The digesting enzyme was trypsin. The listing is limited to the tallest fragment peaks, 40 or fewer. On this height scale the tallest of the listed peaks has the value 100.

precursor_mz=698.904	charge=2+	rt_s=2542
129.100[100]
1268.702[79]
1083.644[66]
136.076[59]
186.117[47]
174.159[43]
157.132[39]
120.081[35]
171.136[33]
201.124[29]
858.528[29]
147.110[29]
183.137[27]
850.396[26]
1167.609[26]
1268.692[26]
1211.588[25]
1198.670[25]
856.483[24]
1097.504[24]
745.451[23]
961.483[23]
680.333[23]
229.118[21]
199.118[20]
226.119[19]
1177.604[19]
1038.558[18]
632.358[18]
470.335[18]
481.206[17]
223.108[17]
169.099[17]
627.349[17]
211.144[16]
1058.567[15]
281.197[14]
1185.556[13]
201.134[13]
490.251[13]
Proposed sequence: VVDPQLIESGIVK [99%]
Mods: none | Calculated mass: 1395.7973 Da | Neutral mass: 1395.793 Da | Residues the ladder does not order: P4-Q5, E8-G10, I11-V12
Labelled peaks: 147.110 = y1; 632.358 = y6; 745.451 = y7; 858.528 = y8; 1083.644 = y10; 1198.670 = y11; 1038.558 = b10